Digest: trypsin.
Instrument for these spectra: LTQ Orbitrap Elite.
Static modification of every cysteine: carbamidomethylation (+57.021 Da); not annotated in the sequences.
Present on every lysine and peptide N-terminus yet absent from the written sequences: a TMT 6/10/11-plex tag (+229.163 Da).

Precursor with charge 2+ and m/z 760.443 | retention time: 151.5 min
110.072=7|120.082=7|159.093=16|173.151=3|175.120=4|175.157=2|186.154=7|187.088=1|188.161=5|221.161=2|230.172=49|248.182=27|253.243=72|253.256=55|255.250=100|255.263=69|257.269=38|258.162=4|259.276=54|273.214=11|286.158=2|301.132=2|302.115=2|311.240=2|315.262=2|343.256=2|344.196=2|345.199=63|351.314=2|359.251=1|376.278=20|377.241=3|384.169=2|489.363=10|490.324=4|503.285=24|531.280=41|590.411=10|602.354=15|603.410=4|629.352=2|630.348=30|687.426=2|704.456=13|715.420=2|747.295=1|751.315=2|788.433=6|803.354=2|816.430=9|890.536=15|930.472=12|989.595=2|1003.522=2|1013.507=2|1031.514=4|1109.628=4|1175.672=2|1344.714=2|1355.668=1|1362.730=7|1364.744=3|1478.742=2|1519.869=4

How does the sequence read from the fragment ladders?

The precursor at m/z 760.443, charge 2+, has a neutral mass of 1518.871 Da.

y ladder from the C-terminus, baseline water + proton = 19.018:
y1 376.278: +357.260 = K(+229.16)
y2 489.363: +113.085 = L/I
y3 590.411: +101.048 = T
y4 704.456: +114.045 = N
y5 890.536: +186.080 = W
y6 989.595: +99.059 = V
Gap between the last y ion and the whole peptide (MH+): 530.28 = maybe D + W, after taking off the terminal +229.16; order not shown

b-ion series, N-terminus onward, starting at 1.007 (a proton):
b1 345.199: +344.192 = D with the terminal +229.16
b2 531.280: +186.081 = W
b3 630.348: +99.068 = V
b4 816.430: +186.082 = W
b5 930.472: +114.042 = N
b6 1031.514: +101.042 = T
From the final b ion to the whole peptide (MH+ minus water): 470.35 = maybe K(+229.16) + L/I; order not shown

DWVWNTLK is the matched peptide, and its calculated mass is 1518.860 Da. Caveat: nothing in these steps tells L from I.

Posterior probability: 0.99
Identified fragments: 159.093 is imm W; 230.172 is whole tag; 345.199 is b1; 359.251 is y1-NH3; 376.278 is y1; 489.363 is y2; 503.285 is a2; 531.280 is b2; 590.411 is y3; 602.354 is a3; 630.348 is b3; 687.426 is y4-NH3; 704.456 is y4; 788.433 is a4; 816.430 is b4; 890.536 is y5; 930.472 is b5; 989.595 is y6; 1003.522 is a6; 1013.507 is b6-H2O; 1031.514 is b6; 1519.869 is precursor